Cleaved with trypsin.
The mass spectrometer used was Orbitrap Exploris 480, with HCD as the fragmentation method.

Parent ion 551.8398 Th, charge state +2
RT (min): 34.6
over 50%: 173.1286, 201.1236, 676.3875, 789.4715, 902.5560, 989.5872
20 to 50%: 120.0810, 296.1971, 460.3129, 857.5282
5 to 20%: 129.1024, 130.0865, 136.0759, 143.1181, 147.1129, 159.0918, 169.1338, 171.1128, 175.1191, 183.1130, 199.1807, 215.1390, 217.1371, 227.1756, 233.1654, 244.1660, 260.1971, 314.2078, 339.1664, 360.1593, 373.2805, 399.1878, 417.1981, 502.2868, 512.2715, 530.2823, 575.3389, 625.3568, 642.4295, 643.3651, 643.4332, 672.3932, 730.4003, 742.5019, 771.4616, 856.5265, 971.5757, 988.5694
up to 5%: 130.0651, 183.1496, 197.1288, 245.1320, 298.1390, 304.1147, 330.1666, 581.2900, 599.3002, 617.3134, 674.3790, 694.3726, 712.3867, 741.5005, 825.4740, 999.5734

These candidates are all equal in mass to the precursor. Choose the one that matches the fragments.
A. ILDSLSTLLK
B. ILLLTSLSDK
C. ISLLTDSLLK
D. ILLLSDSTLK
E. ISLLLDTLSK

It is C, ISLLTDSLLK. b and y ions matched in the spectrum: 6 for A, 3 for B, 13 for C, 4 for D and 7 for E.

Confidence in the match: 99%
Matched peaks: y1-H2O = 129.1024 | y1-NH3 = 130.0865 | y1 = 147.1129 | a2 = 173.1286 | b2-H2O = 183.1130 | LT-H2O internal = 197.1288 | LL-CO internal = 199.1807 | b2 = 201.1236 | LT internal = 215.1390 | LL internal = 227.1756 | y2 = 260.1971 | b3-H2O = 296.1971 | TDS internal = 304.1147 | b3 = 314.2078 | LTD internal = 330.1666 | y3 = 373.2805 | LTDS internal = 417.1981 | y4 = 460.3129 | y5 = 575.3389 | b6-H2O = 625.3568 | b6 = 643.3651 | y6 = 676.3875 | b7-H2O = 712.3867 | b7 = 730.4003 | y7-H2O = 771.4616 | y7 = 789.4715 | b8-H2O = 825.4740 | y8 = 902.5560 | y9-H2O = 971.5757 | y9 = 989.5872